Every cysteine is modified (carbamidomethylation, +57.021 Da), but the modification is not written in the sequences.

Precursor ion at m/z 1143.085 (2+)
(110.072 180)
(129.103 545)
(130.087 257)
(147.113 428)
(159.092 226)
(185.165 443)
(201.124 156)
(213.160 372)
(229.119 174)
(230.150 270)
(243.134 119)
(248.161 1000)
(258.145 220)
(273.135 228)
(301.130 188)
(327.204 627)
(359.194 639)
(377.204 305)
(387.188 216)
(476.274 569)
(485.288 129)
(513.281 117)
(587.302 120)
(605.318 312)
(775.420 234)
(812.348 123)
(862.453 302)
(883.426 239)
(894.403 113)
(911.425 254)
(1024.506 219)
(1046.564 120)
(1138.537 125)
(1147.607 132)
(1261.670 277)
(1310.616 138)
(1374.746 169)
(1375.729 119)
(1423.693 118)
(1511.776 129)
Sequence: LVNWCTHLNTALSGLEVETK [99%]
Mods: only the fixed ones
Chemical formula: C100H161N27O32S
Theoretical neutral mass: 2284.1522 Da
Share of listed intensity explained: 97%
Precursor neutral mass: 2284.155 Da
Order not shown by the fragments: L1-V2, C5-H7, G14-L15
Peaks accounted for: 110.072 (imm H); 129.103 (y1-H2O); 130.087 (y1-NH3); 147.113 (y1); 159.092 (imm W); 185.165 (a2); 201.124 (internal LS); 213.160 (b2); 229.119 (internal EV); 230.150 (y2-H2O); 243.134 (internal LE); 248.161 (y2); 258.145 (internal LSG); 273.135 (internal NW-CO); 301.130 (internal NW); 327.204 (b3); 359.194 (y3-H2O); 377.204 (y3); 387.188 (internal SGLE); 476.274 (y4); 485.288 (a4); 513.281 (b4); 587.302 (y5-H2O); 605.318 (y5); 775.420 (y7); 862.453 (y8); 883.426 (a7); 894.403 (b7-NH3); 911.425 (b7); 1024.506 (b8); 1046.564 (y10); 1138.537 (b9); 1147.607 (y11); 1261.670 (y12); 1310.616 (b11); 1374.746 (y13); 1423.693 (b12)

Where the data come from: Derived from Neurospora crassa. Sample conditions: strain: FGSC 2489; genotype: wild type; medium: Vogel's salts, pre-grown on 2% sucrose; treatment: D-xylose; dose: 2 mM; time: 2 minute. Digestion of the proteins employed trypsin. Mass spectrometer used: Q Exactive.